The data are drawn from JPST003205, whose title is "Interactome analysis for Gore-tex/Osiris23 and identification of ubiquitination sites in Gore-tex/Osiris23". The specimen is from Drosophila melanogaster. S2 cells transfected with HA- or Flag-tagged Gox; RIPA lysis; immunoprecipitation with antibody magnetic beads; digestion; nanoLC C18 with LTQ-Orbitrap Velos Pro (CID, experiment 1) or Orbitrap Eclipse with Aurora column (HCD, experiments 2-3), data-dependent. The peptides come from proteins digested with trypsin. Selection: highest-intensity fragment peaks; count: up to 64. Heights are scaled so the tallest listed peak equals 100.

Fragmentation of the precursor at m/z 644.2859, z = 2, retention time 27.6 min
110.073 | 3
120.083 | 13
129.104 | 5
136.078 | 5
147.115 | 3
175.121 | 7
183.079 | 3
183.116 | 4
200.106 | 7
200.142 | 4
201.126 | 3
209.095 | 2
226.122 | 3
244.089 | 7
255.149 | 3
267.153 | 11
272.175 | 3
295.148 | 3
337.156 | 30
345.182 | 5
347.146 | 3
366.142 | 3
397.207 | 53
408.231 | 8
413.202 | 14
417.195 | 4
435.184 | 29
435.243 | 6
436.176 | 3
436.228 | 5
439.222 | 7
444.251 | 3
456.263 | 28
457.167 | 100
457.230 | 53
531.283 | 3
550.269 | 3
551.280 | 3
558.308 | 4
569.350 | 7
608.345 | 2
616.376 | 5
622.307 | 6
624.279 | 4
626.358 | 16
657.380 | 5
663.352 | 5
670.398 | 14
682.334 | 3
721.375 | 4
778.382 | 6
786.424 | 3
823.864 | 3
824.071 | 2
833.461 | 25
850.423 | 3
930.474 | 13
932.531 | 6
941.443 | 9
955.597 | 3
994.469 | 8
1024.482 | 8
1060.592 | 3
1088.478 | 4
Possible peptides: {"AQM[Oxidation]YDLDYPR": "strong, 90%"}
Modified residues: oxidation on M3
Formula: C56H82N14O19S
Precursor error: -2.2 ppm
Matched intensity: 12%
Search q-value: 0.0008
Interpreted peaks: 175.121 -> y1 | 272.175 -> y2 | 435.243 -> y3 | 550.269 -> y4 | 663.352 -> y5 | 778.382 -> y6 | 941.443 -> y7 | 1088.478 -> y8 | 200.106 -> b2 | 347.146 -> b3 | 255.149 -> y2-17 | 1024.482 -> y8-64 | 183.079 -> b2-17 | 136.078 -> imm. Y